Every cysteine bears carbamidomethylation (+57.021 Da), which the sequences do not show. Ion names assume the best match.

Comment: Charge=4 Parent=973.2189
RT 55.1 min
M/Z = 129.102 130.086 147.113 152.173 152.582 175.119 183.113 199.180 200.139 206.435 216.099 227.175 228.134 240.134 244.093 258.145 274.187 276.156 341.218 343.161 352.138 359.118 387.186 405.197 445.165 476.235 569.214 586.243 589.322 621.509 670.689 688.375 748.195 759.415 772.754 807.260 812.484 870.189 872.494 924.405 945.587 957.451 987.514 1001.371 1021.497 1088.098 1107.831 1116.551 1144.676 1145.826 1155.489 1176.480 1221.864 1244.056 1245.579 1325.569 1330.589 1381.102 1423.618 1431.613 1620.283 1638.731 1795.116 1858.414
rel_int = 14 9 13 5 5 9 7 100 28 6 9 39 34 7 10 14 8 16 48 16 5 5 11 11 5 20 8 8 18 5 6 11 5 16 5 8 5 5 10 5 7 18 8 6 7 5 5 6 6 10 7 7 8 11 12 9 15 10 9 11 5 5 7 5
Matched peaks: y1 at 147.113, y2 at 276.156, y3 at 405.197, y4 at 476.235, y5 at 589.322, y7 at 759.415, b2 at 227.175, b3 at 341.218, y1-H2O at 129.102, y1-NH3 at 130.086, y2-H2O at 258.145, y3-H2O at 387.186, a2 at 199.180, int. IN-CO at 200.139, int. SQ at 216.099, int. IN at 228.134, int. NE at 244.093, int. NLD at 343.161, int. DNE at 359.118, int. SNNE at 445.165
Best candidate: IINLDNESQTTSSSNNEKPGEQEKEEDIAVLAEEK isolated at M+1 (prob. 0.70) or IINLDN(deam)ESQTTSSSNNEKPGEQEKEEDIAVLAEEK (prob. 0.05)

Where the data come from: Derived from Homo sapiens. The sample: clinical group: histologically normal; time: adult; material: CD8+ T cells; extract: basic reversed-phase peptide fractionation; method: basic reversed-phase fractionation, LTQ Orbitrap Elite; fraction: 05. Proteins were digested with trypsin. Spectra were acquired by HCD fragmentation.